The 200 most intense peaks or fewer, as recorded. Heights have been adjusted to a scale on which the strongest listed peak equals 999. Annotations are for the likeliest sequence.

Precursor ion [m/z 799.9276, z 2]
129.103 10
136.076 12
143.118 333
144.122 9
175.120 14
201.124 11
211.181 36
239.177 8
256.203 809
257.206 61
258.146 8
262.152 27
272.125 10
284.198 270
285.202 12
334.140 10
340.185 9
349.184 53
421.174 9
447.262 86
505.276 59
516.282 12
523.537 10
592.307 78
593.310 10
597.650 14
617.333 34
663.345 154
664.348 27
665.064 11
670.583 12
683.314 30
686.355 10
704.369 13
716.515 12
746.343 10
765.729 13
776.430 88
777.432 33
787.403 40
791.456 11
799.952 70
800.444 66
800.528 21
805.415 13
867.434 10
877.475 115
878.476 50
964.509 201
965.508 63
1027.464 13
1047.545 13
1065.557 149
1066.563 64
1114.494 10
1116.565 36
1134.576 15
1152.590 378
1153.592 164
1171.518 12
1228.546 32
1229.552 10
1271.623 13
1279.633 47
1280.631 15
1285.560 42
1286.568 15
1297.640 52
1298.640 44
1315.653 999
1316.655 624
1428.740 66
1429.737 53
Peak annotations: no assignments
Rank 1: unknown
Precursor neutral mass: 1597.841 Da
A peptide near this m/z would explain some peaks: ISIGGGSC(cam)AISGGYGSR (2+), giving y1 175.120, b2 201.124, y2 262.152, y7 683.314, y9 867.434, y10 1027.464, y11 1114.494, y12 1171.518, y14 1285.560

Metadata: The enzyme used for digestion was trypsin. MS instrument: Orbitrap Fusion Lumos | fragmentation: HCD.